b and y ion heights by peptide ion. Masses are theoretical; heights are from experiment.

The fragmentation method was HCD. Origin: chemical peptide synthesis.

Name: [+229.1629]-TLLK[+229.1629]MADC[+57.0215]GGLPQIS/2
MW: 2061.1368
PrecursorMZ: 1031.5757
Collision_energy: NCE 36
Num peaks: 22
106.050 2 y1+
219.134 1 y2+
331.218 7 b1+
347.193 2 y3+
444.245 26 y4+
444.302 6 b2+
557.386 8 b3+
616.378 37 b7++
696.393 6 b8++
724.904 17 b9++
753.415 100 b10++
809.957 77 b11++
858.483 4 b12++
914.644 11 b4+
922.512 15 b13++
1045.684 8 b5+
1116.722 4 b6+
1231.748 11 b7+
1391.779 2 b8+
1448.801 2 b9+
1505.822 11 b10+
1618.906 7 b11+

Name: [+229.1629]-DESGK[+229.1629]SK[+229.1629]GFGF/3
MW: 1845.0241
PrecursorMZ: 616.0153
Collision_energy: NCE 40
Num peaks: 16
166.086 6 y1+
223.108 8 y2+
345.197 100 b1+
370.176 2 y3+
488.279 16 b5++
531.795 9 b6++
561.272 10 b3+
614.876 6 y7++
618.293 10 b4+
643.387 16 y8++
686.903 30 y9++
710.424 2 b7++
751.424 41 y10++
784.456 15 y5+
871.488 27 y6+
975.551 4 b5+

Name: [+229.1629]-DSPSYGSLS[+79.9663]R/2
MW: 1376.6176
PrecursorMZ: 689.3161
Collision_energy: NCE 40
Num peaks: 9
175.119 32 y1+
345.197 100 b1+
432.229 19 b2+
455.201 3 y3+
529.282 3 b3+
616.314 22 b4+
779.377 8 b5+
836.399 15 b6+
923.431 10 b7+

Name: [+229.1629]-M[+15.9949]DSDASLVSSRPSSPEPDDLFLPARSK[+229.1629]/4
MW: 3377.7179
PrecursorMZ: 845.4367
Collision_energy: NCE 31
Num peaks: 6
580.871 100 y8++
638.385 50 y9++
744.425 33 y11++
946.449 17 b16++
993.031 33 y16++
1110.002 17 b19++

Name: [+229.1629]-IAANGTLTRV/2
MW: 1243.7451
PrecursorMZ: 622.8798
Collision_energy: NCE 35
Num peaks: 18
118.086 2 y1+
274.187 6 y2+
343.254 85 b1+
375.235 9 y3+
414.291 43 b2+
485.328 32 b3+
488.319 4 y4+
564.340 65 b9++
589.367 4 y5+
599.371 24 b4+
646.388 14 y6+
656.393 24 b5+
757.441 61 b6+
760.431 19 y7+
831.468 27 y8+
870.525 27 b7+
902.505 100 y9+
971.572 15 b8+

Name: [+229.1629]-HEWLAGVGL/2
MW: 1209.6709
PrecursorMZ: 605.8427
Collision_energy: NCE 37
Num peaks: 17
132.102 22 y1+
189.123 63 y2+
288.192 6 y3+
345.213 2 y4+
367.229 35 b1+
398.221 77 b4++
416.250 1 y5+
433.740 38 b5++
462.250 59 b6++
496.272 95 b2+
540.295 1 b8++
682.351 100 b3+
795.435 42 b4+
866.472 26 b5+
923.494 60 b6+
1022.562 4 b7+
1079.583 2 b8+

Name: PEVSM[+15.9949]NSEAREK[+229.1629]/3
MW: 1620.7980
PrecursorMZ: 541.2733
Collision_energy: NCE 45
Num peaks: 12
227.103 100 b2+
326.171 6 b3+
331.213 3 y3++
366.732 36 y4++
376.276 33 y1+
431.253 5 y5++
474.769 8 y6++
505.318 33 y2+
531.791 15 y7++
861.499 3 y5+
948.531 3 y6+
1062.574 2 y7+

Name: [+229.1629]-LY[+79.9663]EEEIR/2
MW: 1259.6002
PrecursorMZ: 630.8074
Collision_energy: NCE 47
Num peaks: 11
175.119 100 y1+
288.203 39 y2+
343.254 36 b1+
417.246 10 y3+
546.288 9 y4+
586.284 18 b2+
675.331 3 y5+
715.327 19 b3+
844.369 15 b4+
918.360 3 y6+
973.412 6 b5+

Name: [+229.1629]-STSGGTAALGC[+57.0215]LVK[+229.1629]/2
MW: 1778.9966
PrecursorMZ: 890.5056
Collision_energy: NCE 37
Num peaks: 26
317.202 27 b1+
376.276 100 y1+
418.250 15 b2+
475.344 29 y2+
505.282 13 b3+
562.303 8 b4+
588.428 15 y3+
619.325 13 b5+
720.373 25 b6+
748.459 9 y4+
791.410 33 b7+
805.480 38 y5+
862.447 45 b8+
918.564 16 y6+
975.531 20 b9+
989.602 11 y7+
1032.552 10 b10+
1060.639 7 y8+
1161.686 3 y9+
1192.583 12 b11+
1218.708 4 y10+
1275.729 5 y11+
1305.667 7 b12+
1362.761 2 y12+
1404.735 7 b13+
1463.809 3 y13+

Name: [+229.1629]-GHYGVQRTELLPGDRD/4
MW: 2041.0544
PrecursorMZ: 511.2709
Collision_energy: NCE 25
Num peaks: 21
212.629 5 b2++
280.127 77 y5++
290.146 4 y2+
294.161 4 b3++
322.671 7 b4++
336.669 4 y6++
372.206 2 b5++
419.889 15 b9+++
424.251 23 b2+
457.584 49 b10+++
462.194 9 y4+
495.279 31 b11+++
540.278 2 y14+++
559.247 100 y5+
629.331 24 b9++
650.336 5 y11++
685.873 88 b10++
699.870 4 y12++
728.381 16 y13++
742.415 44 b11++
809.913 3 y14++

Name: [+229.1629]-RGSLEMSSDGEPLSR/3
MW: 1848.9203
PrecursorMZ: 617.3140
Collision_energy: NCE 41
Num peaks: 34
175.119 36 y1+
193.639 4 b1++
222.150 4 b2++
236.648 7 y4++
262.151 13 y2+
265.666 12 b3++
322.208 8 b4++
375.235 10 y3+
386.271 5 b1+
386.729 83 b5++
452.250 17 b6++
472.288 100 y4+
495.766 14 b7++
530.325 3 b3+
539.282 7 b8++
596.795 39 b9++
601.330 5 y5+
625.306 22 b10++
643.409 8 b4+
658.352 67 y6+
689.827 21 b11++
738.354 3 b12++
772.451 37 b5+
773.379 14 y7+
860.411 22 y8+
903.492 5 b6+
947.443 26 y9+
990.524 2 b7+
1077.556 1 b8+
1078.483 8 y10+
1192.583 4 b9+
1207.526 2 y11+
1249.604 3 b10+
1378.647 3 b11+

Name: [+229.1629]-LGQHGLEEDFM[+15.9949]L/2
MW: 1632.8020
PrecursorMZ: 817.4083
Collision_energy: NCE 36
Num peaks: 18
279.137 11 y2+
343.254 5 b1+
400.276 5 b2+
418.253 20 b6++
426.206 2 y3+
482.774 33 b7++
528.334 23 b3+
547.296 19 b8++
604.809 100 b9++
665.393 18 b4+
678.343 8 b10++
722.415 14 b5+
751.861 1 b11++
835.499 8 b6+
964.541 6 b7+
1093.584 3 b8+
1208.611 11 b9+
1355.679 1 b10+